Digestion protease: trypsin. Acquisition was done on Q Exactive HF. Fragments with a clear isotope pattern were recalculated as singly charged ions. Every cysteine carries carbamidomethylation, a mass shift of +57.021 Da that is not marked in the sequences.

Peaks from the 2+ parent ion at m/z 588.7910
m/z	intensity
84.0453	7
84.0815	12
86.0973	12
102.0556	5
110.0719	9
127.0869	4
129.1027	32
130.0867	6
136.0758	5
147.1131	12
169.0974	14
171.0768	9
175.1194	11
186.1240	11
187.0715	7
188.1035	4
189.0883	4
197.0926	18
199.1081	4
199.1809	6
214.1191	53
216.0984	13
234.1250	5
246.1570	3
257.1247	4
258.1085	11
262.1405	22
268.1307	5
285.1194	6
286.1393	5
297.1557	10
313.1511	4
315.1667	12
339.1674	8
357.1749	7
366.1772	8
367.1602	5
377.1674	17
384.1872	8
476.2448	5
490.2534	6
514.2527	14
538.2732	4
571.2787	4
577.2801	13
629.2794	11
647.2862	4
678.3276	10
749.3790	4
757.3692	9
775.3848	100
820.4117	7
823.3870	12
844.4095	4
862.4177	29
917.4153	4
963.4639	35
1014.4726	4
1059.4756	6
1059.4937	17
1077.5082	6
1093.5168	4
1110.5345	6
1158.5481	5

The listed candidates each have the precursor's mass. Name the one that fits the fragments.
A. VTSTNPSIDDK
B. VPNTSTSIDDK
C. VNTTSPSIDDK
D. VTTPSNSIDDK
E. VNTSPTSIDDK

It is E, VNTSPTSIDDK. Number of matched b and y ions: 6 for A, 7 for B, 10 for C, 6 for D and 12 for E.

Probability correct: 99%
Marked peaks:
ion	m/z
y7	775.3848
b2	214.1191
y9	963.4639
y1-H2O	129.1027
y8	862.4177
y2	262.1405
b2-NH3	197.0926
y10-H2O	1059.4937
y3	377.1674
int PTSID	514.2527
y5	577.2801
int NT	216.0984
b3	315.1667
imm. K-NH3	84.0815
y1	147.1131
imm. L/I	86.0973
int PTSIDD	629.2794
a2	186.1240
b3-H2O	297.1557
y6	678.3276
int TS-H2O	171.0768
y7-H2O	757.3692
b4-H2O	384.1872
y10	1077.5082
y4	490.2534
y1-NH3	130.0867
int TSP	286.1393
int TSP-H2O	268.1307
int PT	199.1081
y8-H2O	844.4095
int TS	189.0883
int NT-CO	188.1035